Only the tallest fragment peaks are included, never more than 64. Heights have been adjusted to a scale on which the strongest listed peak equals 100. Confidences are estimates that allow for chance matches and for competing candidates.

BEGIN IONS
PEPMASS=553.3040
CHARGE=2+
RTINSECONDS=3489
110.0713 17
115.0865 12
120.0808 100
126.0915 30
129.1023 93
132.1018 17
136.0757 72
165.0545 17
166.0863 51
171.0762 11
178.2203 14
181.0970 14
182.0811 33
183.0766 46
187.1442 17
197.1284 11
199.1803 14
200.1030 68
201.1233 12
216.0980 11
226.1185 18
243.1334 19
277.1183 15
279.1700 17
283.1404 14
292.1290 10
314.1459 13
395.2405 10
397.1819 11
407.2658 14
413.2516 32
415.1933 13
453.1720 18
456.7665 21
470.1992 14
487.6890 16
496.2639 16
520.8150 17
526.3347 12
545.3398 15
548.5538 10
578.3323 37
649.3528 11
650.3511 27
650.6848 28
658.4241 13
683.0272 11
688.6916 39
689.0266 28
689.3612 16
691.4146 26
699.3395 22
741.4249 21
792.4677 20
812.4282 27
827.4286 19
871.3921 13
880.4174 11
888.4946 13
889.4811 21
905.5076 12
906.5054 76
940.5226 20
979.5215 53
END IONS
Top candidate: AQNTLGNKLF (very high)
Precursor error: +0.6 ppm | Explained intensity: 39% | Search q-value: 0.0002 | Protein match: Ferroportin (SLC40A1, Q9NP59) | Location: 542-551 | Measured neutral mass: 1104.593 Da
Matched peaks: 120.08 (F immonium), 166.09 (y1), 183.08 (b2-17), 200.10 (b2), 279.17 (y2), 314.15 (b3), 397.18 (b4-18), 407.27 (y3), 413.25 (int(LGNK)), 415.19 (b4), 578.33 (y5), 691.41 (y6), 699.34 (b7), 792.47 (y7), 888.49 (y8-18), 889.48 (y8-17), 906.51 (y8), 940.52 (b9)

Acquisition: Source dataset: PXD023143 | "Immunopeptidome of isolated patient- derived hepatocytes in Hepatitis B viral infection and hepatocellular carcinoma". Organism: Homo sapiens. Experimental condition: extract: HLA-I bound peptides (immunoprecipitation). The analysis was done without digesting the sample with a protease. For these measurements the instrument was Orbitrap Fusion Lumos and fragmentation was done by HCD.